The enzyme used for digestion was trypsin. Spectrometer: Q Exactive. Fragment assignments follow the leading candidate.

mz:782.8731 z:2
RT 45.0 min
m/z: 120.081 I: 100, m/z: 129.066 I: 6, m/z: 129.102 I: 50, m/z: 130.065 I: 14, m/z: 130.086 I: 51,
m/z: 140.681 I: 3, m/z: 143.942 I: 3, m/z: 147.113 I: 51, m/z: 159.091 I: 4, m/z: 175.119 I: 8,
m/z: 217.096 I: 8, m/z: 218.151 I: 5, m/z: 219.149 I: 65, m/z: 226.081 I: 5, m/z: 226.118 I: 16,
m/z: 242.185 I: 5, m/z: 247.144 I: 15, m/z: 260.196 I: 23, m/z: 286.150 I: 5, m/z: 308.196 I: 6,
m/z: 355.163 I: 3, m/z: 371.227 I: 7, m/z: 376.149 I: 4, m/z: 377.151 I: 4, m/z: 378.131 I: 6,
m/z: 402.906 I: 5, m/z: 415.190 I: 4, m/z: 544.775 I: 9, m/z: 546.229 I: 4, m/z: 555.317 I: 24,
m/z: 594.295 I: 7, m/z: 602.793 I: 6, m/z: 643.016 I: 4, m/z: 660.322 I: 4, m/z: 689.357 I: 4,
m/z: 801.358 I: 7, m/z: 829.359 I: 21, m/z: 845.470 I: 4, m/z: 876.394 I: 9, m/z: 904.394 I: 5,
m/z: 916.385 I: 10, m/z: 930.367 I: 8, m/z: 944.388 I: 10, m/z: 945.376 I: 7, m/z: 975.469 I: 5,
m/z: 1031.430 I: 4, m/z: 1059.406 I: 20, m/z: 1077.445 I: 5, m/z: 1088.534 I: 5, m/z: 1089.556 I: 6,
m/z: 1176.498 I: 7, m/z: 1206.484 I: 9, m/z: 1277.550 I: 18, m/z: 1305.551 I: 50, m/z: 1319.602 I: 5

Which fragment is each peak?
147.113: y(1) +K | 260.196: y(2) +I | 689.357: y(5) +WNE | 845.470: y(6) +R | 1088.534: y(8) +NE | 544.775: y(8)^2 | 247.144: b(2) +VF | 876.394: b(7) | 1176.498: b(9) +WN | 1305.551: b(10) +E | 129.102: y(1)-H2O | 130.086: y(1)-NH3 | 242.185: y(2)-H2O | 371.227: y(3)-H2O | 219.149: a(2) | 1277.550: a(10) | 286.150: int ER | 378.131: int FDD | 120.081: imm(F) | 159.091: imm(W)

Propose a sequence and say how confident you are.
VFDDNERWNEIK
ID confidence: almost certain
Could also be: none close